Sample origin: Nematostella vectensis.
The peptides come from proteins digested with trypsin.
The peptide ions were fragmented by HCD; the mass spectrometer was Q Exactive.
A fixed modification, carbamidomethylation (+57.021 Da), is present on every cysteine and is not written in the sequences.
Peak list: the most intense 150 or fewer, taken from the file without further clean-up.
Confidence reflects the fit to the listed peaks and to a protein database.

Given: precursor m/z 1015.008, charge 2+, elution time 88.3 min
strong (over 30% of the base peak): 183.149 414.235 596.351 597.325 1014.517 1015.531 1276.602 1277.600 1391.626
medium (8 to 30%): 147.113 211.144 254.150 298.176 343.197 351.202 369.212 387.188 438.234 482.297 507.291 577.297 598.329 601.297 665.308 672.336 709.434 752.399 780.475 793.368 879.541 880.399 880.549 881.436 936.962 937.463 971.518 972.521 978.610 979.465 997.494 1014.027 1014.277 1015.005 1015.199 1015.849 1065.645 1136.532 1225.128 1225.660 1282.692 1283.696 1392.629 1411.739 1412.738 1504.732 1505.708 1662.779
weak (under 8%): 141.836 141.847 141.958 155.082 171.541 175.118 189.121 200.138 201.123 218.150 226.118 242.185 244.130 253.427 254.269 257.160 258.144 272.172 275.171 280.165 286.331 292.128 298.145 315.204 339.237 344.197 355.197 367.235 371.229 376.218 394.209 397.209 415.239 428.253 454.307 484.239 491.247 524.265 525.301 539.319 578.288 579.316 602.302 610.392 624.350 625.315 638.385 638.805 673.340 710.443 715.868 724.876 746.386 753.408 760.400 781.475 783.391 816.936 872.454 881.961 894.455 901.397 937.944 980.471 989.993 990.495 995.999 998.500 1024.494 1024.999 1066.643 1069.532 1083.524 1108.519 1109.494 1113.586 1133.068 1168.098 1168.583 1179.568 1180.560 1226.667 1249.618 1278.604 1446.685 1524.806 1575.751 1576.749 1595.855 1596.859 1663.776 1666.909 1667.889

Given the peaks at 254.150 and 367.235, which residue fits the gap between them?
Spacing 113.085 -> leucine or isoleucine (L/I), residue mass 113.084.

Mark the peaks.
147.113 y1 | 218.150 y2 | 376.218 y4 | 491.247 y5 | 665.308 y7 | 793.368 y9 | 880.399 y10 | 979.465 y11 | 1108.519 y12 | 1276.602 y14 | 638.805 y14^2+ | 1391.626 y15 | 1575.751 y17 | 1662.779 y18 | 936.962 y20^2+ | 254.150 b3 | 367.235 b4 | 525.301 b6 | 638.385 b7 | 200.138 y2-H2O | 201.123 y2-NH3 | 507.291 b6-H2O | 339.237 a4 | 610.392 a7 | 1015.005 prec^2+ | 226.118 VSG-H2O internal | 244.130 VSG internal | 280.165 PIS-H2O internal | 298.176 PIS internal | 369.212 PISA internal | 387.188 SALD internal | 397.209 ALDP internal | 482.297 PISAL internal | 484.239 PAEVS internal | 597.325 PISALD internal | 598.329 PISALD internal iso1 | 937.463 y20^2+ iso1 | 980.471 y11 iso1 | 1277.600 y14 iso1 | 1278.604 y14 iso2 | 1392.629 y15 iso1 | 1576.749 y17 iso1 | 1663.776 y18 iso1

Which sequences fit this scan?
GVPISALDPAEVSGASSDASAK (prob. 99%)

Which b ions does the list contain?
b3, b4, b6 and b7.

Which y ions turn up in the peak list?
y1, y2, y4, y5, y7, y9, y10, y11, y12, y14, y15, y17, y18 and y20.

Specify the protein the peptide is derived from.
ethanolamine-phosphate cytidylyltransferase (NEMVEDRAFT_v1g175500, A7SY83), residues 154 to 175.

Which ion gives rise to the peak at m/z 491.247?
m/z 491.247 is assigned as y5, that is, the last 5 residues (DASAK), charge 1+.